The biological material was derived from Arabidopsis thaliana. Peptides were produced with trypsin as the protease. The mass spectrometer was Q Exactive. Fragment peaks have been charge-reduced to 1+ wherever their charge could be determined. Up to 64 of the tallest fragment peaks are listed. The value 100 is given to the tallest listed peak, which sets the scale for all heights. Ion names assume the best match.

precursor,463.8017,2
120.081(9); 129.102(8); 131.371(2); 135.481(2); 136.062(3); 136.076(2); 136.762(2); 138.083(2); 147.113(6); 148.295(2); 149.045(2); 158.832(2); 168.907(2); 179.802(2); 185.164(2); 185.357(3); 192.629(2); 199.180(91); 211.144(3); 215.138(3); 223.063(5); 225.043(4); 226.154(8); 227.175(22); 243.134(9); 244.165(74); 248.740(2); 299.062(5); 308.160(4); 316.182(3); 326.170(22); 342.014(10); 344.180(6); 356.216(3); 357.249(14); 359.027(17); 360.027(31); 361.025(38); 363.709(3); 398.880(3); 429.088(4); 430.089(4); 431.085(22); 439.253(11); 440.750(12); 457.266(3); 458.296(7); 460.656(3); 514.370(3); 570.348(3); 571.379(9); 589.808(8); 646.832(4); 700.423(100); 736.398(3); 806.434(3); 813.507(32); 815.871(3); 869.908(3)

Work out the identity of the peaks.
700.423 → y6
199.180 → a2
244.165 → y2
813.507 → y7
326.170 → internal-EIT-H2O
227.175 → b2
357.249 → y3
571.379 → y5
243.134 → internal-LE
226.154 → y2-H2O
129.102 → y1-H2O
458.296 → y4
344.180 → internal-EIT
147.113 → y1
570.348 → b5
457.266 → internal-LEIT
356.216 → b3
215.138 → internal-IT
211.144 → internal-LP

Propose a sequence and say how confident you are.
LLEITLPK
Match confidence: 99%

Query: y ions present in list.
y1, y2, y3, y4, y5, y6 and y7.